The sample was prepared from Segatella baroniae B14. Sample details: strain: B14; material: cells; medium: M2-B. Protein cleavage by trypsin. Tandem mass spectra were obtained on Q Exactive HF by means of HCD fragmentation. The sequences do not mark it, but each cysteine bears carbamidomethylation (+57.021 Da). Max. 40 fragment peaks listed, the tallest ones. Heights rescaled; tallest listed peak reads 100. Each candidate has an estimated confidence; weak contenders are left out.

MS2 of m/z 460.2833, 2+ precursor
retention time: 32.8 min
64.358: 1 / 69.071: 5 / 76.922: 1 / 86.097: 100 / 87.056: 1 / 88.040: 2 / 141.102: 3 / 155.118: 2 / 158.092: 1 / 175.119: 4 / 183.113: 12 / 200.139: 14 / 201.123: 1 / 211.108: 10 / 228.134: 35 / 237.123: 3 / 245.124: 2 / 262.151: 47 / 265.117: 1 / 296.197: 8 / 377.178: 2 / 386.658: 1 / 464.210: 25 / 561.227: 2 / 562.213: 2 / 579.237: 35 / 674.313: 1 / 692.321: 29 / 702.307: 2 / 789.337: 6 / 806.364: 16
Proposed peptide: TYAPVIKK (prob. 60%)
Measured neutral mass: 918.552 Da
What each peak is:
86.097 → imm L/I
237.123 → a2
265.117 → b2
Looks chimeric with: INIDSDSR, charge 2, m/z 460.23; its peaks: y1 175.119, b2 228.134, y2 262.151, y3 377.178, y4 464.210, y5 579.237, y6 692.321, y7 806.364